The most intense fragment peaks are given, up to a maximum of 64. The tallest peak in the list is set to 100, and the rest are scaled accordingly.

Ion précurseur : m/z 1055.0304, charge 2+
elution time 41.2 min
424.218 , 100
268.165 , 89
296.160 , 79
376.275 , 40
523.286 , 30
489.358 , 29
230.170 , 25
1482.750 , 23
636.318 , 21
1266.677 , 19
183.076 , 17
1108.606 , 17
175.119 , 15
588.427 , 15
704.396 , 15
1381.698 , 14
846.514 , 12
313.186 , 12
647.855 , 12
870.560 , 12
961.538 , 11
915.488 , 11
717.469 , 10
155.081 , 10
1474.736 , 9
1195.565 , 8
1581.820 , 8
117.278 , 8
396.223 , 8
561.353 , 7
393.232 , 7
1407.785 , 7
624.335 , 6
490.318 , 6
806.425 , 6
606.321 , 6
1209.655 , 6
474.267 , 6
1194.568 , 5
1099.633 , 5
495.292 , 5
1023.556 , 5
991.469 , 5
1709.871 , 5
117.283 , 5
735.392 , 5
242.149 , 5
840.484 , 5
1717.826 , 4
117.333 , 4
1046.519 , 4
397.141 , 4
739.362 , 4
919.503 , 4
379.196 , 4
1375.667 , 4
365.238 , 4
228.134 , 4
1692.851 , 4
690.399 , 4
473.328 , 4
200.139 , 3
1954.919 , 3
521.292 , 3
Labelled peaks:
mz,ion
175.12,y1 +R
474.27,y4 +AVE
915.49,y8
393.23,b1 +[TMT6plex]-Y
521.29,b3 +GA
636.32,b4 +D
735.39,b5 +V
806.43,b6 +A
919.50,b7 +L
1194.57,b9 +C[Carbamidomethyl]D
365.24,a1
1046.52,parent-NH3(2+)
230.17,tag ion
Ranking:
* [TMT6plex]-YGADVALC[Carbamidomethyl]DIQAEAVER (confidence 0.90)
Mods: a TMT 6/10/11-plex tag on the N-terminus and carbamidomethylation on C8; Mass error: +2.4 ppm; Bond coverage: 9 of 16; Source protein: 2-deoxy-D-gluconate 3-dehydrogenase (DQK91_05255, A0A6P1ZK83); Species: Oceanidesulfovibrio marinus; Measured neutral mass: 2108.046 Da

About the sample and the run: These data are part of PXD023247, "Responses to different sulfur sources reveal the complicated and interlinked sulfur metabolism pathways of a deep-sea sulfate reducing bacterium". The sample comes from Oceanidesulfovibrio marinus. Recorded for this sample: run type: fraction series; strain: CS1; material: cells. The protease here was trypsin. Run on Q Exactive Plus, fragmented with HCD.